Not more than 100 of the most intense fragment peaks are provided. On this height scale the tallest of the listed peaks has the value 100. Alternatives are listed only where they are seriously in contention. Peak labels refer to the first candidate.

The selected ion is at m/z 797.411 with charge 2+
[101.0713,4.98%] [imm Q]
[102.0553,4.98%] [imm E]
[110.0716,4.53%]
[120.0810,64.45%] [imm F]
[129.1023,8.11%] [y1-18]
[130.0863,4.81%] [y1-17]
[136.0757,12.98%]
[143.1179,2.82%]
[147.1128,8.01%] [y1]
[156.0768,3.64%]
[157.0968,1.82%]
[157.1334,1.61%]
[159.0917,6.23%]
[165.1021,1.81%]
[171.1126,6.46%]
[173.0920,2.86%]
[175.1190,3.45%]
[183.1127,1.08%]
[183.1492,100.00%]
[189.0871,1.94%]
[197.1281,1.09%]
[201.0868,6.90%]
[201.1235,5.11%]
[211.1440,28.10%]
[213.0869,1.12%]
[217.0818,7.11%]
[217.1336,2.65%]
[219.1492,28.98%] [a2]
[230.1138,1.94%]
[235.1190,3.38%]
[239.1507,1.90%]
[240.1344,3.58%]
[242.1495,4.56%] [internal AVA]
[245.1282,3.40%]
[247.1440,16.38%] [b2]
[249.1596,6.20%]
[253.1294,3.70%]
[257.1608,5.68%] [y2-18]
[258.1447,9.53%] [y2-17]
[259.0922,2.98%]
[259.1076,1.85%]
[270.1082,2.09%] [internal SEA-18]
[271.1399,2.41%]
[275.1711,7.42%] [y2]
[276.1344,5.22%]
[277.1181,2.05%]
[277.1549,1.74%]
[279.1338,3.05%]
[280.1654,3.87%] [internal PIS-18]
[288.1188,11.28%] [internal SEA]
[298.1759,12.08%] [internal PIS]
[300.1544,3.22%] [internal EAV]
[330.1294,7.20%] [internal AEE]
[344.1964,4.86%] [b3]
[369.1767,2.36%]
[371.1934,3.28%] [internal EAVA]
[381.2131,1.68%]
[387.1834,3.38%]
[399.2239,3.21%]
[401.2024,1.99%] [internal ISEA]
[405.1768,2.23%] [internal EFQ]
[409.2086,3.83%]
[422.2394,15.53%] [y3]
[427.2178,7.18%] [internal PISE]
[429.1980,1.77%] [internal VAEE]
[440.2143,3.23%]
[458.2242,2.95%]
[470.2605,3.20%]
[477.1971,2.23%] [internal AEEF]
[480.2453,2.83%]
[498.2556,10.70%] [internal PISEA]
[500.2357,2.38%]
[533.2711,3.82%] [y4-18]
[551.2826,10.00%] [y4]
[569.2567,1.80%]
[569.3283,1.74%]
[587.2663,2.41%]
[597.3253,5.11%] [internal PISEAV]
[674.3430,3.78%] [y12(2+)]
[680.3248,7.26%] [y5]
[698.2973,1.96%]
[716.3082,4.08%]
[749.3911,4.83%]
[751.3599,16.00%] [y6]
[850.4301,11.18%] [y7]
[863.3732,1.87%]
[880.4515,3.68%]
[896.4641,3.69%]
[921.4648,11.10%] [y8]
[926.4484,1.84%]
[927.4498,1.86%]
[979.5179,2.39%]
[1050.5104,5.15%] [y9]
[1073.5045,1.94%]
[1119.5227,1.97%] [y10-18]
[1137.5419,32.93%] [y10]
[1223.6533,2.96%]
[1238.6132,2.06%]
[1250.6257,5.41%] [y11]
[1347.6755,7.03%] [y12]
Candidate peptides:
1. VFPISEAVAEEFQK | 0.99
PTMs: none | Chemical formula: C74H112N16O23 | Share of listed intensity explained: 55% | Cleavages seen: 12 of 13 | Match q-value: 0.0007 | Protein: Protein SphX (sphX, P39665) | Position in protein: 45-58 | Measured neutral mass: 1592.807 Da | Peptide ends: one end was not made by the enzyme

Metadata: The sample derives from Synechococcus elongatus PCC 7942 = FACHB-805. Experimental condition: strain: PCC 7942; material: isolated thylakoid membranes; genotype: wild type; medium: BG11; treatment: growth light (40 µmol photons m-2 s-1); time: 14 days. Digested with trypsin. The mass spectrometer was Q Exactive.